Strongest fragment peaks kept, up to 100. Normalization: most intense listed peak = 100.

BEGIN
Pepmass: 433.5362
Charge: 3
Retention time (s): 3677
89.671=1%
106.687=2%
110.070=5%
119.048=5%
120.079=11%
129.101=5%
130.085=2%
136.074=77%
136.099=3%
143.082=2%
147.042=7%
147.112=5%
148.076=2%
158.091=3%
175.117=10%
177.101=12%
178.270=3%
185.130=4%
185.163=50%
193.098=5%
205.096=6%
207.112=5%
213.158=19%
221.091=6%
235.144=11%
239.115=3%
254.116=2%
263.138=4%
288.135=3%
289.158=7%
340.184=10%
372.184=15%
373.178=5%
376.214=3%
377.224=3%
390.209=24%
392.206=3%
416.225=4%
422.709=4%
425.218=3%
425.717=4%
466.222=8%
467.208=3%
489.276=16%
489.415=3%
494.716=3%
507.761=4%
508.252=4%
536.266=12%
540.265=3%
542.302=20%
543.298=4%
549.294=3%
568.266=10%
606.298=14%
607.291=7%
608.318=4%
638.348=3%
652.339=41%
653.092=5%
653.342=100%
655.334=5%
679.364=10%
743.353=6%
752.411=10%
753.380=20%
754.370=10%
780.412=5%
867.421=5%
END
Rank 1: YGFSTHGNLM(ox)R (confidence 99%)
Monoisotopic mass: 1297.5874 Da; Error: -0.4 ppm; Matched intensity: 33%; Bonds covered: 7 of 10; Neutral mass: 1297.587 Da; Stretches of unproven order: G7-M10
Labelled peaks: 175.12 = y1; 606.30 = y5; 743.35 = y6; 372.18 = y6(2+); 422.71 = y7(2+); 466.22 = y8(2+); 568.27 = y10(2+); 221.09 = b2; 158.09 = y1-NH3; 542.30 = y5-CH4SO; 679.36 = y6-CH4SO; 340.18 = y6-CH4SO(2+); 780.41 = y7-CH4SO; 536.27 = y10-CH4SO(2+); 193.10 = a2; 110.07 = imm(H); 120.08 = imm(F); 136.07 = imm(Y)

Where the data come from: The sample: organism: Saccharomyces cerevisiae. The digest was prepared with trypsin. Fragmentation by HCD.